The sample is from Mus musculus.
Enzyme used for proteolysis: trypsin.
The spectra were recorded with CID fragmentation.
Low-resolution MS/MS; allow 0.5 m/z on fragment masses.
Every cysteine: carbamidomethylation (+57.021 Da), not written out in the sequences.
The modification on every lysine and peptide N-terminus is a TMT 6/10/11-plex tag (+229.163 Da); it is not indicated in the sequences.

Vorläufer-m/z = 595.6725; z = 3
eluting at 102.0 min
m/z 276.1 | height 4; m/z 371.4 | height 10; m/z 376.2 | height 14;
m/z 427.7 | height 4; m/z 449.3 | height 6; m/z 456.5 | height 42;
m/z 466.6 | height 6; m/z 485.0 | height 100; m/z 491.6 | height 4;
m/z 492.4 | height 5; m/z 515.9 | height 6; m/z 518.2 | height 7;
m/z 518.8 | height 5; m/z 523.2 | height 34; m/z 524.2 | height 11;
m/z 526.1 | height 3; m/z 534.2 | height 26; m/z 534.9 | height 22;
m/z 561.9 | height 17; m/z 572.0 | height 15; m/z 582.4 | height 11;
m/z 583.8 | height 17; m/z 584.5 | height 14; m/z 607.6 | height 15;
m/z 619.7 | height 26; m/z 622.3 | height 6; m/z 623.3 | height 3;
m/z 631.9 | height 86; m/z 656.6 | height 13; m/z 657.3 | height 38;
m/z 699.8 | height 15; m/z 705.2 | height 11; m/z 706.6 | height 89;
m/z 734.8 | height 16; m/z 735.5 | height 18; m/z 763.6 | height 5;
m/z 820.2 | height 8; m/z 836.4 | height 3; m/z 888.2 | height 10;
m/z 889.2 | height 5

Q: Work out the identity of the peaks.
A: 376.2 = y1; 523.2 = y2; 622.3 = y3; 449.3 = y5^2; 534.2 = y7^2; 656.6 = y9^2; 888.2 = b6; 518.2 = b7^2; 582.4 = b8^2; 631.9 = b9^2; 705.2 = b10^2; 524.2 = y2 13C; 623.3 = y3 13C; 889.2 = b6 13C

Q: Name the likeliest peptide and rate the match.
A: MLDEAVFQVFK
Reliability: 99%

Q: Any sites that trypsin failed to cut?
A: No.